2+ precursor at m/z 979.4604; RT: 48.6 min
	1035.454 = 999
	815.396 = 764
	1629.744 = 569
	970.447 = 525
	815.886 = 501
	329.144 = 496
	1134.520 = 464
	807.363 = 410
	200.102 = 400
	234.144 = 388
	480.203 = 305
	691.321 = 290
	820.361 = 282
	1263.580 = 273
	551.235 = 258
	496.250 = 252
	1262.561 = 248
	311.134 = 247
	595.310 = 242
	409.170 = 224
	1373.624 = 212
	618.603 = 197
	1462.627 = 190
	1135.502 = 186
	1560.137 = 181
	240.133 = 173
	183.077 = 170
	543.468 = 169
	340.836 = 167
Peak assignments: 234.144 -> y2, 691.321 -> y6, 820.361 -> y7, 1035.454 -> y9, 1134.520 -> y10, 1262.561 -> y11, 1629.744 -> y15, 815.396 -> y15^2+, 200.102 -> b2, 329.144 -> b3, 1373.624 -> y12-17, 183.077 -> b2-17, 311.134 -> b3-18, 409.170 -> b4-17, 480.203 -> b5-17, 551.235 -> b6-17, 807.363 -> b8-17, 970.447 -> p-18^2+, 240.133 -> int PAA, 496.250 -> int PAAQQ
Proposed sequence: QAEPAAQQVSQEAQEESK
Reliability: 90%
Elemental formula: C79H128N24O34
Monoisotopic mass: 1956.9025 Da
Explained intensity: 78%
Bonds covered: 8 of 17
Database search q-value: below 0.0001
Protein match: Dihydrolipoyllysine-residue succinyltransferase component of 2-oxoglutarate dehydrogenase complex (BATR1942_08350, A0ABM5LXY8)
Species: Bacillus atrophaeus
Order not fixed by the main ion series: Q1-A2, P4-Q7, S10-Q11, A13-E16, S17-K18

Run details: Sample from Bacillus atrophaeus ATCC 9372. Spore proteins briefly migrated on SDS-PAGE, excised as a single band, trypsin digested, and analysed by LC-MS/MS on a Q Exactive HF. Sample details: strain: ATCC 9372; material: spores; extract: SDS-PAGE single band, trypsin digest. Digest: trypsin. The spectra were recorded on Q Exactive HF.